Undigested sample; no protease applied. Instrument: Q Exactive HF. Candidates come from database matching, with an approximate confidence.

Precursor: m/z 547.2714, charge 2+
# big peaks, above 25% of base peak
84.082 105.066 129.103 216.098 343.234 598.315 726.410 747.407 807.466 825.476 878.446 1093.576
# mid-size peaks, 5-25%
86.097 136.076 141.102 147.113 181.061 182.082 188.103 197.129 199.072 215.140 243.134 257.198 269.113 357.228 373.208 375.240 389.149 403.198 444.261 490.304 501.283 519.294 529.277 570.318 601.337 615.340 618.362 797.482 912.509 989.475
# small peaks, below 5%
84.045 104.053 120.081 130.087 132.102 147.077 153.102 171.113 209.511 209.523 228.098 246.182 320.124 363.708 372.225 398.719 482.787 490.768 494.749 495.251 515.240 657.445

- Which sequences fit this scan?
  SQMEQFPVK
Chance of being right: 99%

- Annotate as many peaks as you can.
  147.113 = y1, 246.182 = y2, 343.234 = y3, 490.304 = y4, 618.362 = y5, 747.407 = y6, 878.446 = y7, 216.098 = b2, 129.103 = y1-H2O, 130.087 = y1-NH3, 601.337 = y5-NH3, 989.475 = y8-NH3, 494.749 = y8-H2O^2, 199.072 = b2-NH3, 188.103 = a2, 389.149 = int QME, 84.045 = immonium E-H2O, 84.082 = immonium K-NH3, 104.053 = immonium M, 120.081 = immonium F
Apparently also in the isolation window: RQCPLKVSY (2+), giving 182.082 = y1, 269.113 = y2, 598.315 = b5, 726.410 = b6, 825.476 = b7, 912.509 = b8